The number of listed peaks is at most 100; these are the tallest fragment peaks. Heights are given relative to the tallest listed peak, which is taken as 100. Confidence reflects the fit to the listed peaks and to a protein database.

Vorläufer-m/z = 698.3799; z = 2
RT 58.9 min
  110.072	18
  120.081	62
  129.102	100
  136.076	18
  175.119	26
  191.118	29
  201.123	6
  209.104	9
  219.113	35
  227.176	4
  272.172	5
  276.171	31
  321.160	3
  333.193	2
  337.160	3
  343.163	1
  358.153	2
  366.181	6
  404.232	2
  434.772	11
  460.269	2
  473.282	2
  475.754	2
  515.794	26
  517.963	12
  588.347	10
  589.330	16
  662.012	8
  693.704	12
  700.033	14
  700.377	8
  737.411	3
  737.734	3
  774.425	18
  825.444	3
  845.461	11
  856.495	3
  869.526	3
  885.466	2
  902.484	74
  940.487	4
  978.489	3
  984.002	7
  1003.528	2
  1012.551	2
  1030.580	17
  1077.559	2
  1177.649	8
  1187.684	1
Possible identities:
* AFFKGAWSNVLR (99%)
Chemical formula: C67H98N18O15
Calculated monoisotopic mass: 1394.7459 Da
Error: -0.5 ppm
Explained intensity: 58%
Bond coverage: 7 of 11
Measured neutral mass: 1394.745 Da
Residues the ladder does not order: A1-F2, S8-L11
What each peak is: immonium F at 120.081; y1 at 175.119; a2 at 191.118; b2 at 219.113; FK internal at 276.171; FKG internal at 333.193; b3 at 366.181; FKGA internal at 404.232; y9^2+ at 515.794; y5 at 588.347; y10^2+ at 589.330; y6 at 774.425; y7 at 845.461; y8-NH3 at 885.466; y8 at 902.484; y9 at 1030.580; y10 at 1177.649

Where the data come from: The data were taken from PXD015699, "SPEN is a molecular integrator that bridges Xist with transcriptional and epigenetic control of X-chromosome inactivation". Material from Mus musculus was analysed. Recorded for this sample: material: nuclear extract; extract: GFP-trap immunoprecipitate. Cleaved with trypsin. Instrument and fragmentation method: Q Exactive HF-X, HCD.